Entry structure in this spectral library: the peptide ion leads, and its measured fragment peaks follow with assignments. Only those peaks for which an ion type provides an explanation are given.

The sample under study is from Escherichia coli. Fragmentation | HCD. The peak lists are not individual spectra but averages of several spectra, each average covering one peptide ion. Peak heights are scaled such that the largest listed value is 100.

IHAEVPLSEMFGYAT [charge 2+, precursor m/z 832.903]
102.055	15	y1-H2O
104.053	23	Imm-M
110.071	31	Imm-H
120.066	10	y1
120.081	56	Imm-F
136.076	100	Imm-Y
169.133	5	int VP-CO
173.092	22	y2-H2O
173.129	5	int LS-CO
183.149	12	int PL-CO
191.103	15	y2
193.097	15	int GY-CO
197.128	7	int VP
199.072	6	int SE-H2O
201.087	4	int AE
201.124	7	int LS
205.097	7	int FG
207.113	9	int YA-CO
209.104	8	int HA
211.144	9	int PL
217.082	8	int SE
221.092	13	int GY
223.156	7	a2
235.108	9	int YA
251.123	6	int MF-CO
251.150	38	b2
279.117	5	int MF
280.166	7	int PLS-H2O
292.130	6	int GYA
298.177	9	int PLS
300.156	4	int AEV
322.187	20	b3
338.146	9	int HAE
348.124	5	int SEM
368.160	8	int FGY
393.177	6	y4-H2O
415.233	7	b8-H2O(2+)
424.238	4	b8(2+)
427.219	11	int PLSE
437.215	17	int HAEV
451.230	40	b4
479.754	12	b9-H2O(2+)
522.304	15	a5
550.299	71	b5
558.260	7	y5
647.352	6	b6
760.437	12	b7
829.460	9	b8-H2O
847.467	7	b8
958.501	10	b9-H2O
976.510	34	b9
1107.550	17	b10
1311.649	14	b12
Confidence in the match: 0.99